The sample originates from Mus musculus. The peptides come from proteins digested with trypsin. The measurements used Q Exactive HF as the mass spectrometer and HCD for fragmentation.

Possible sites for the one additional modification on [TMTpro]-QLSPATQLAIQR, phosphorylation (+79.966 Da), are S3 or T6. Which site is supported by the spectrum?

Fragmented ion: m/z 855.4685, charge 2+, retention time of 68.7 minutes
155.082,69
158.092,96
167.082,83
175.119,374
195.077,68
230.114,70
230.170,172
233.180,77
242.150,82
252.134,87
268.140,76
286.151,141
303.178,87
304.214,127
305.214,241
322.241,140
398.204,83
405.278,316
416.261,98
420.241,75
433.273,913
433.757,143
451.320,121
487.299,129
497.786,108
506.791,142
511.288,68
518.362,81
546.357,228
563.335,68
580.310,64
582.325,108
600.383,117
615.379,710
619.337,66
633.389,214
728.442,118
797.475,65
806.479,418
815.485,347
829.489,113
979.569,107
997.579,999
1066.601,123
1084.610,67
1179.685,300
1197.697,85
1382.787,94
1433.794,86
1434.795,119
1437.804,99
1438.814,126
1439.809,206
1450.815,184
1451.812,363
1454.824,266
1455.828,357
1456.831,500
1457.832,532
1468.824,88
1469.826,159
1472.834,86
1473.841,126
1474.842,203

Position of the modification: S3. Written out: [TMTpro]-QLS[Phospho]PATQLAIQR. Ion(s) y7 at 829.489 and y9 at 997.579: match for S3, no match for T6.

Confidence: 0.99
Fragment annotation:
158.092  y1-NH3
175.119  y1
230.114  TQ internal
242.150  QL internal
286.151  y2-NH3
303.178  y2
305.214  tag ion
398.204  PATQ internal
405.278  a1
416.261  y3
433.273  b1
487.299  y4
511.288  PATQL internal
518.362  a2
546.357  b2
582.325  PATQLA internal
600.383  y5
615.379  b3-H3PO4
728.442  y6
806.479  p-H3PO4(2+)
829.489  y7
979.569  y9-H2O
997.579  y9
1066.601  y10-H3PO4
1179.685  y11-H3PO4